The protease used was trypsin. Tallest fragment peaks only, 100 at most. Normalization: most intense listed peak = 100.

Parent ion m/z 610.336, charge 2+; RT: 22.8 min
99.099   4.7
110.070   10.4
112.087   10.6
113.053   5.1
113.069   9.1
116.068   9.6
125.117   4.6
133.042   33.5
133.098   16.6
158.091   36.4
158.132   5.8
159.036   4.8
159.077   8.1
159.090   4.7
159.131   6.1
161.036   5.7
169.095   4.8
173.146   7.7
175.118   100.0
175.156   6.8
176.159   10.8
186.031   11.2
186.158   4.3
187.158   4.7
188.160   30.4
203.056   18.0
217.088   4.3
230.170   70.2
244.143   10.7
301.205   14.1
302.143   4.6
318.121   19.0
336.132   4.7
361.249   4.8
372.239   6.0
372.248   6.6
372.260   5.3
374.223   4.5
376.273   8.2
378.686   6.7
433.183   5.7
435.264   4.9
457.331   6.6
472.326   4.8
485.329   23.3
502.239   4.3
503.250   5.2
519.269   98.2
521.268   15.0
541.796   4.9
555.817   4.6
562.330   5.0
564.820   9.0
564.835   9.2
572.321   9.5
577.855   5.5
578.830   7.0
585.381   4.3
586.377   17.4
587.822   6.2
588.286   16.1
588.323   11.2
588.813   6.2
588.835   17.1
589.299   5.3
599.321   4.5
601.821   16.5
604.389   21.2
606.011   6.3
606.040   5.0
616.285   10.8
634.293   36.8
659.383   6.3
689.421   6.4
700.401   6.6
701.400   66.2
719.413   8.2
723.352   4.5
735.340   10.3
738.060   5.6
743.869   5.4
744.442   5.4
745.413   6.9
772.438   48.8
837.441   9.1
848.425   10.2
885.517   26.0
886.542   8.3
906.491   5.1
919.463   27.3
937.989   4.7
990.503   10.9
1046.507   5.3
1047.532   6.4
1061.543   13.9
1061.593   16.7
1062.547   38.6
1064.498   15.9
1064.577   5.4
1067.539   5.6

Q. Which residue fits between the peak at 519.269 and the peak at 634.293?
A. Spacing 115.024 -> asparagine (N) with deamidation, residue mass 115.027.

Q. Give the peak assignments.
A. {"y(1)": 175.118, "y(4)": 519.269, "y(5)": 634.293, "y(6)": 735.340, "y(7)": 848.425, "y(8)": 919.463, "b(1)": 301.205, "b(2)": 372.248, "b(3)": 485.329, "b(4)": 586.377, "b(5)": 701.400, "b(6)": 772.438, "b(7)": 885.517, "y(1)-NH3": 158.091, "y(2)-NH3": 318.121, "y(4)-NH3": 502.239, "a(3)": 457.331, "a(6)": 744.442, "parent-NH3++": 601.821, "imm. R-NH3": 112.087, "imm. C(cam)": 133.042, "whole tag": 230.170}

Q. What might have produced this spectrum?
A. [TMT6plex]-AALTN[Deamidated]AIC[Carbamidomethyl]R (confidence 99%)

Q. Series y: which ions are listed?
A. y1, y4, y5, y6, y7 and y8.

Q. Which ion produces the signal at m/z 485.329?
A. Assignment for m/z 485.329: b(3), i.e. the first 3 residues (AAL), charge 1+.

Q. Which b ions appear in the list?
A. b1, b2, b3, b4, b5, b6 and b7.